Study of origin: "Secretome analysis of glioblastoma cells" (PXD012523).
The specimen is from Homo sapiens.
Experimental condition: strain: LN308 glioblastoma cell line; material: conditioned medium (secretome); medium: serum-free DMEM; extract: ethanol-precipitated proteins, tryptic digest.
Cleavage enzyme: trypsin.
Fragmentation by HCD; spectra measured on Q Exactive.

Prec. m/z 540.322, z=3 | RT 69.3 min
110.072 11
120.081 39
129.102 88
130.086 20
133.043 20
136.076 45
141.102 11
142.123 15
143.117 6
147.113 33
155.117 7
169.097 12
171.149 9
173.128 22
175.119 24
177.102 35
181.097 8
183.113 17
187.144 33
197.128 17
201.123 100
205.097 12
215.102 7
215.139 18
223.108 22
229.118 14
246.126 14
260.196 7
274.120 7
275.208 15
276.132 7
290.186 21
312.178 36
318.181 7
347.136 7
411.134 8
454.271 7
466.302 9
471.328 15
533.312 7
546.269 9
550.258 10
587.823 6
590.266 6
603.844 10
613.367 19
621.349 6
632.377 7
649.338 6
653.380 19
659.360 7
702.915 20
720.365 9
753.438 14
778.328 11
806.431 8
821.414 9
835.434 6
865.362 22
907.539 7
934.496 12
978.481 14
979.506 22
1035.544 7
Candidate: ITVVDALH[+57.0215]EIPVKK - fair / ITVVDALHE[+57.0215]IPVKK - speculative
Observed mass: 1617.944 Da
Ions assigned under the best match: y1 = 147.113 | y2 = 275.208 | y4 = 471.328 | y7 = 907.539 | y7++ = 454.271 | y10++ = 603.844 | y11++ = 653.380 | y12++ = 702.915 | y13++ = 753.438 | b2 = 215.139 | b9 = 1035.544 | y1-H2O = 129.102 | y1-NH3 = 130.086 | b2-H2O = 197.128 | a2 = 187.144 | Imm-H = 110.072